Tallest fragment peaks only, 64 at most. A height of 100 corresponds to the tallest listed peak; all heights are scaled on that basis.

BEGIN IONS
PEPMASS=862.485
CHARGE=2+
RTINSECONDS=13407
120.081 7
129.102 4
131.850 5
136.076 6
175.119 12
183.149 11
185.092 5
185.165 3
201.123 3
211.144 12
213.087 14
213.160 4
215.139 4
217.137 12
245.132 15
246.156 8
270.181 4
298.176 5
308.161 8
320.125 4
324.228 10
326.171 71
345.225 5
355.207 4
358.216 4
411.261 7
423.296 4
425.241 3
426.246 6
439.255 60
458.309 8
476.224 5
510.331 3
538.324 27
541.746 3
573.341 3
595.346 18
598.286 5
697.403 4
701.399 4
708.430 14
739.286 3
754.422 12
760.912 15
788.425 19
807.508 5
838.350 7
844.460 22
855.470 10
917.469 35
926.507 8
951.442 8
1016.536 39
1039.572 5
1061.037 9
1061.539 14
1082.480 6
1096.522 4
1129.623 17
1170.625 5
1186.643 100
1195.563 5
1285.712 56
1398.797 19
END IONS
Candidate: DPILVGIVESQDLVAR (0.99)
PTMs: none | Theoretical neutral mass: 1722.9516 Da | Share of listed intensity explained: 72% | Bonds covered: 14 of 15 | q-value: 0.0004 | Neutral mass: 1722.955 Da
Matched peaks: y11 = 1186.643, b3 = 326.171, b4 = 439.255, y12 = 1285.712, y9 = 1016.536, y8 = 917.469, b5 = 538.324, y7 = 788.425, y13 = 1398.797, b6 = 595.346, y10 = 1129.623, b7 = 708.430, b2 = 213.087, y1 = 175.119, internal PI = 211.144, internal PI-CO = 183.149, internal PIL = 324.228, y2 = 246.156, b3-H2O = 308.161, y4 = 458.309, a4 = 411.261, a2 = 185.092, a3 = 298.176, y3 = 345.225, internal PILV = 423.296, y6 = 701.399, internal LVG = 270.181, internal LV = 213.160, internal LV-CO = 185.165, a5 = 510.331, y5 = 573.341

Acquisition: Proteins were digested with trypsin. The fragmentation method was HCD, and the measurements were made on Q Exactive.